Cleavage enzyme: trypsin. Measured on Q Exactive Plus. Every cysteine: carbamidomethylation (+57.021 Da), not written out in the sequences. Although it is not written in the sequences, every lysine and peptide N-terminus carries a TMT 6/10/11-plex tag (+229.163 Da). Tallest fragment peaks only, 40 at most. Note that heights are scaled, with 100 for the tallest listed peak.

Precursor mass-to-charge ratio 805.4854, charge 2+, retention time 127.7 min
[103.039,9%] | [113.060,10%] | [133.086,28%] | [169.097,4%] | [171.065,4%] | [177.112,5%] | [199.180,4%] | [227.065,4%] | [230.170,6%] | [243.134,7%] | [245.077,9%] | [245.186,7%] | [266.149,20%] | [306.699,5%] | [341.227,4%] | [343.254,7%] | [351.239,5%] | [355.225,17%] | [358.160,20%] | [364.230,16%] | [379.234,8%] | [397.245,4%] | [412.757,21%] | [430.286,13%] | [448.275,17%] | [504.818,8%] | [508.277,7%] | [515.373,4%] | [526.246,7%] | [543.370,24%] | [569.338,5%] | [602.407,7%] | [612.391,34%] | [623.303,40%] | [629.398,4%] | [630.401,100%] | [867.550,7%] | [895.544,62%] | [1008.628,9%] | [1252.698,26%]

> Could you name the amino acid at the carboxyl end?
L/I, that is, leucine or isoleucine.

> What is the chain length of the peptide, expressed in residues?
Its length is 13 residues.

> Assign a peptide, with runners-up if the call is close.
LSLSPPAIEDLLL, 0.99

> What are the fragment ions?
169.097 = int(PA), 227.065 = int(ED-H2O), 230.170 = whole tag, 243.134 = int(IE), 245.077 = int(ED), 245.186 = y2, 266.149 = int(PPA), 343.254 = b1, 358.160 = int(IED), 379.234 = int(PPAI), 430.286 = b2, 508.277 = int(PPAIE), 515.373 = a3, 526.246 = int(PAIED), 543.370 = b3, 602.407 = a4, 612.391 = b4-H2O, 623.303 = int(PPAIED), 630.401 = b4, 867.550 = a7, 895.544 = b7, 1008.628 = b8, 1252.698 = b10

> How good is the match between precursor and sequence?
A theoretical m/z of 805.4843 puts the error at +1.3 ppm.

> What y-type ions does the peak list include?
y2.